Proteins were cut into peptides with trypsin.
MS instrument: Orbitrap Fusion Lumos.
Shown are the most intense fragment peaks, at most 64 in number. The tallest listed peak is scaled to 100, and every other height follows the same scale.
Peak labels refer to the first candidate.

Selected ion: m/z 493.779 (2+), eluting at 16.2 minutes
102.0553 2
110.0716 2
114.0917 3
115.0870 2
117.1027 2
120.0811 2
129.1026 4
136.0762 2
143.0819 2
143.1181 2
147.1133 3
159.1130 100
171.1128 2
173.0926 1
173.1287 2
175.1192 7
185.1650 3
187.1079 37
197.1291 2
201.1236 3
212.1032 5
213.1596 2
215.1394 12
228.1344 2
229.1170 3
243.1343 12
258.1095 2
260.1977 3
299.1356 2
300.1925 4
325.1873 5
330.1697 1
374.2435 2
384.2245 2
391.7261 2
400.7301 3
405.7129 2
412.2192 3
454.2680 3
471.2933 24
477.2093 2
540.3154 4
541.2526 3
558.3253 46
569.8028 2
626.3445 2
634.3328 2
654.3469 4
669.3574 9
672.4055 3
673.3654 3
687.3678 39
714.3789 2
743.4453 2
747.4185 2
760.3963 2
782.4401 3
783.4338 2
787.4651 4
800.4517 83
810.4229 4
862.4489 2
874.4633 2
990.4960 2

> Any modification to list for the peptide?
Modifications to report: none.

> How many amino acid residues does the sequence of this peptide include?
9 residues in total.

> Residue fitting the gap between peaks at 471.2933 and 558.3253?
Gap of 87.0320 observed, consistent with residue mass 87.0320 for serine (S).

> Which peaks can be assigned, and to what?
147.1133 y1 +K | 260.1977 y2 +L | 374.2435 y3 +N | 471.2933 y4 +P | 558.3253 y5 +S | 687.3678 y6 +E | 800.4517 y7 +L | 400.7301 y7^2 | 187.1079 b2 +SV | 300.1925 b3 +L | 129.1026 y1-H2O | 454.2680 y4-NH3 | 540.3154 y5-H2O | 669.3574 y6-H2O | 782.4401 y7-H2O | 783.4338 y7-NH3 | 391.7261 y7-H2O^2 | 159.1130 a2 | 185.1650 VL-CO internal | 212.1032 PN internal | 213.1596 VL internal | 215.1394 LE-CO internal | 228.1344 NL internal | 243.1343 LE internal | 299.1356 SPN internal | 325.1873 PNL internal | 412.2192 SPNL internal | 102.0553 Imm-E

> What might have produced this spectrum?
SVLESPNLK [99%]

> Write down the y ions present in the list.
y1, y2, y3, y4, y5, y6 and y7.

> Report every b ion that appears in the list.
b2 and b3.

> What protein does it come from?
Methyl-accepting chemotaxis protein (VC_2161, Q9KQ43), residues 83 to 91.